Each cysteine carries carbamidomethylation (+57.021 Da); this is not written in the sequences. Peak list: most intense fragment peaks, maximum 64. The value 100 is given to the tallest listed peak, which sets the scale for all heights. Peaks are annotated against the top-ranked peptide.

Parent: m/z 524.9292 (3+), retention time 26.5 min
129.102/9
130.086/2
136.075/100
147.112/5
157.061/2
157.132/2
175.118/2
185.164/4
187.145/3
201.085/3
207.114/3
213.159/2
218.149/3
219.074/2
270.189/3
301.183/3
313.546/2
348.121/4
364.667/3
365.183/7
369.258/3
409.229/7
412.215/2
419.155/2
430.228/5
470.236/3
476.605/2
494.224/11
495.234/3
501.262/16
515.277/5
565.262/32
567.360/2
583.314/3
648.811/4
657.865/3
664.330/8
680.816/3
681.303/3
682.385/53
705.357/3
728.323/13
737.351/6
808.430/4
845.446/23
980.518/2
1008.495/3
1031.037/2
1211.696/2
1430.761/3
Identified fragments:
Y immonium: 136.075
b6: 682.385
y5: 565.262
b7: 845.446
y5-CH4SO: 501.262
y6: 728.323
y4: 494.224
y1-H2O: 129.102
y6-CH4SO: 664.330
y3: 365.183
y12^2: 737.351
y1: 147.112
y4-CH4SO: 430.228
internal-AEM[Oxidation]: 348.121
a2: 185.164
y11-CH4SO^2: 648.811
y3-CH4SO: 301.183
y6^2: 364.667
y11^2: 680.816
y2: 218.149
internal-RPTD: 470.236
y12-CH4SO^2: 705.357
b3: 369.258
internal-LR: 270.189
internal-AE: 201.085
b2: 213.159
b5: 567.360
y1-NH3: 130.086
internal-AEM[Oxidation]A: 419.155
Best candidate: VLRPTDYYAEM[Oxidation]AK (99%)
PTMs: oxidation on M11; Elemental formula: C70H109N17O22S; Calculated mass: 1571.7654 Da; Precursor error: +0.2 ppm; Share of listed intensity explained: 85%; Bond coverage: 11 of 12; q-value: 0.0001; Protein's organism: Caenorhabditis elegans; Neutral mass: 1571.766 Da

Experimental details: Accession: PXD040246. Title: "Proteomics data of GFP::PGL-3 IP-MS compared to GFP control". The sample was obtained from Caenorhabditis elegans. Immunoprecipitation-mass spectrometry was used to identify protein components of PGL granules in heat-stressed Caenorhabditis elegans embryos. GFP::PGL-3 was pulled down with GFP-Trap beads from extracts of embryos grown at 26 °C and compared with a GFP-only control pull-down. The sample: material: embryos; treatment: heat stress (26 °C); extract: GFP-Trap immunoprecipitation. Protein cleavage by trypsin. Fragmentation by HCD; spectra measured on Orbitrap Exploris 480.